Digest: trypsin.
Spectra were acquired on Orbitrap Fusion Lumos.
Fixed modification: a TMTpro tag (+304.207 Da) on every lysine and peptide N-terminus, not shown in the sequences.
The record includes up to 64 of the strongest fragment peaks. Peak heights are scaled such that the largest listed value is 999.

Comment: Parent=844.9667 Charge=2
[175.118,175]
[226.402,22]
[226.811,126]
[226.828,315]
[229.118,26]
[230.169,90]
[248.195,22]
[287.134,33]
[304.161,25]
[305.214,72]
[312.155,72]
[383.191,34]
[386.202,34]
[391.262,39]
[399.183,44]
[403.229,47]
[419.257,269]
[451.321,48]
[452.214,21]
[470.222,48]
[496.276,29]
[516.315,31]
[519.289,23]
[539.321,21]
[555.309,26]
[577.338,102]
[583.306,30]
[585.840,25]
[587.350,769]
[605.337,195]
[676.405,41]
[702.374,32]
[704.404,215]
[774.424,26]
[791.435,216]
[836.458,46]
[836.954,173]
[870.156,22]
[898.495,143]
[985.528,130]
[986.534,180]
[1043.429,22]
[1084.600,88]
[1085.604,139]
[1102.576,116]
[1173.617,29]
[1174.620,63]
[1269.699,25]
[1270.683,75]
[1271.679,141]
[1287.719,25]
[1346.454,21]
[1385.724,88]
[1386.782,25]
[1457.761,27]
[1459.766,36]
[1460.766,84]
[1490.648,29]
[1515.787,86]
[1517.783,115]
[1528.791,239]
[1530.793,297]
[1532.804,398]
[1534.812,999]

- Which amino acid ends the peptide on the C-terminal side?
  Arginine (R).

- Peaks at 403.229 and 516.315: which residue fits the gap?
  The match is leucine or isoleucine (L/I): gap 113.086, residue mass 113.084.

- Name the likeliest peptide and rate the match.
  NWVSPVDAIVER
Estimated confidence: secure

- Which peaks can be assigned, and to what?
  175.118 y1 | 229.118 int(VE) | 287.134 y2-NH3 | 304.161 y2 | 305.214 cleaved tag | 312.155 int(PVD) | 383.191 int(PVDA) | 386.202 y3-NH3 | 391.262 a1 | 399.183 int(SPVD) | 403.229 y3 | 419.257 b1 | 496.276 int(PVDAI) | 516.315 y4 | 577.338 a2 | 587.350 y5 | 605.337 b2 | 676.405 a3 | 702.374 y6 | 704.404 b3 | 791.435 b4 | 836.458 precursor-NH3++ | 898.495 y8 | 985.528 y9 | 1084.600 y10 | 1102.576 b7 | 1173.617 b8 | 1270.683 y11

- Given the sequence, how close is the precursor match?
  Computed m/z 844.9682, giving -1.8 ppm error.